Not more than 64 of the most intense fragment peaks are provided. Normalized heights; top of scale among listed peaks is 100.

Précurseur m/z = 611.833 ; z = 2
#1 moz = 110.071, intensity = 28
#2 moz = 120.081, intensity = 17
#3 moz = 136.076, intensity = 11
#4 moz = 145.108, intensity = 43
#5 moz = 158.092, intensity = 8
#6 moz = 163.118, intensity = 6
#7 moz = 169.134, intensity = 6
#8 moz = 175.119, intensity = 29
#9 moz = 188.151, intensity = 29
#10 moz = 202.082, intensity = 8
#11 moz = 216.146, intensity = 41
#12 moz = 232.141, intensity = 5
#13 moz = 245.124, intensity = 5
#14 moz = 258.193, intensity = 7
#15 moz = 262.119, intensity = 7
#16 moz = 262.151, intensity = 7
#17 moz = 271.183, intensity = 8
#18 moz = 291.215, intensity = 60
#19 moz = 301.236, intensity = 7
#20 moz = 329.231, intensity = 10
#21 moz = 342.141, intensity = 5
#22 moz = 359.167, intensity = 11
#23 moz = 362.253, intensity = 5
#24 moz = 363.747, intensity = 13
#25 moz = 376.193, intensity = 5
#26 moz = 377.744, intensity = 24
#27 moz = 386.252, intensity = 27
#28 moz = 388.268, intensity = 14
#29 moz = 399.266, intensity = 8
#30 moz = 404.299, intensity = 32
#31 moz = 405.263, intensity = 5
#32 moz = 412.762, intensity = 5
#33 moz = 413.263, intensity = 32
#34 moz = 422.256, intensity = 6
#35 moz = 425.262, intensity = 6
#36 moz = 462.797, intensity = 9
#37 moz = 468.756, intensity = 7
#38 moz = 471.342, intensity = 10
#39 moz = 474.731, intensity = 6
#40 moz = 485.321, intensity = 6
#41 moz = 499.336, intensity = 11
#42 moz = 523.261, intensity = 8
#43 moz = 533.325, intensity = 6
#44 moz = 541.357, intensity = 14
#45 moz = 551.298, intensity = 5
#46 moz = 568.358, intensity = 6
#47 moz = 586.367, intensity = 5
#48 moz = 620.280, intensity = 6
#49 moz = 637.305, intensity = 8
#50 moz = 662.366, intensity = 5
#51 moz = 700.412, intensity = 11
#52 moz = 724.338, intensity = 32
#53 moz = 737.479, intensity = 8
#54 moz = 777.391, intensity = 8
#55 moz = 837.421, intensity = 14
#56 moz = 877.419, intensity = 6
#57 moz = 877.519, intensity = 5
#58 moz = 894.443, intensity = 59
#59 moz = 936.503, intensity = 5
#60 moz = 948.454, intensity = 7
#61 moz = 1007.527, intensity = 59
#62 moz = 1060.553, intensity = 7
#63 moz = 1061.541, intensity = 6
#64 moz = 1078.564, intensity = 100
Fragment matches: {"175.119": "y1", "262.151": "y2", "376.193": "y3", "523.261": "y4", "637.305": "y5", "724.338": "y6", "837.421": "y7", "894.443": "y8", "1007.527": "y9", "216.146": "b1", "329.231": "b2", "386.252": "b3", "499.336": "b4", "586.367": "b5", "700.412": "b6", "158.092": "y1-NH3", "245.124": "y2-NH3", "359.167": "y3-NH3", "620.280": "y5-NH3", "877.419": "y8-NH3", "568.358": "b5-H2O", "188.151": "a1", "301.236": "a2", "471.342": "a4", "202.082": "int SN", "262.119": "int NF", "120.081": "Imm-F", "145.108": "whole tag"}
Hits:
  [iTRAQ4plex]-ALGLSNFNSR	99%
Calculated monoisotopic mass: 1221.6588 Da; Taxon: Mus musculus; Order not fixed by the main ion series: none

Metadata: The biological material was derived from Mus musculus. Cmtm4 knockout mice made by CRISPR-Cas9 show male infertility. Sperm proteins from pooled knockout and wild-type mice were compared by iTRAQ-labelled quantitative proteomics. Conditions of this sample: material: sperm; itraq mix: Cmtm4 knockout and wild type. Protease used: trypsin. Note that the instrument was Q Exactive.